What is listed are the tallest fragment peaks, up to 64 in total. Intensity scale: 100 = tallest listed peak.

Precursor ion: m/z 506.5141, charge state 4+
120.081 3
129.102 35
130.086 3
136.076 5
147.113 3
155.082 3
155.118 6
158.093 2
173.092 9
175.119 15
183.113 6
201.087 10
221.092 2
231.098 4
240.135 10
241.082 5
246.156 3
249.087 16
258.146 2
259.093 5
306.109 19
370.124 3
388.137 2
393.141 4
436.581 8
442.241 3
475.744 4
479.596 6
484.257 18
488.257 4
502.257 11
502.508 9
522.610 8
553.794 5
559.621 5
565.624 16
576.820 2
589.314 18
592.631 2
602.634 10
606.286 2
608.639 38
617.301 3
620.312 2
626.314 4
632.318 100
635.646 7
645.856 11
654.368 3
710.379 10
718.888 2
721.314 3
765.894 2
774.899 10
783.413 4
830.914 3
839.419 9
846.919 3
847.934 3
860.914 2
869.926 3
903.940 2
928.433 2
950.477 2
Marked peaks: 175.119 = y1 +R | 488.257 = y4 +QGQ | 617.301 = y5 +E | 484.257 = y8^2 +PPR | 654.368 = y11^2 +LAR | 436.581 = y11^3 | 718.888 = y12^2 +E | 479.596 = y12^3 | 783.413 = y13^2 +E | 522.610 = y13^3 | 847.934 = y14^2 +E | 565.624 = y14^3 | 608.639 = y15^3 +E | 632.318 = y16^3 +A | 158.093 = y1-17 | 950.477 = y8-17 | 475.744 = y8-17^2 | 553.794 = y9-17^2 | 589.314 = y10-17^2 | 645.856 = y11-17^2 | 710.379 = y12-17^2 | 774.899 = y13-17^2 | 839.419 = y14-17^2 | 903.940 = y15-17^2 | 183.113 = b2-17 | 502.257 = precursor-17^4 | 173.092 = internal AE-28 | 201.087 = internal AE | 231.098 = internal EE-28 | 241.082 = internal EE-18 | 259.093 = internal EE | 370.124 = internal EEE-18 | 388.137 = internal EEE | 502.508 = precursor-17^4 iso1
Best hit: KAEEEELARPPREQGQR
Confidence: very high, 99%
Could also be: -
Modified residues: none
Molecular formula: C83H139N29O30
Calculated mass: 2022.0243 Da
Explained intensity: 68%
Source protein: Latent-transforming growth factor beta-binding protein 2 (LTBP2, Q14767)
Measured neutral mass: 2022.027 Da

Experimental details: The biological material was derived from Homo sapiens. The sample: clinical group: histologically normal; time: fetal; material: liver; extract: basic reversed-phase peptide fractionation; method: basic reversed-phase fractionation, LTQ Orbitrap Elite; fraction: 19. Digestion was done with trypsin. Fragmentation technique: HCD.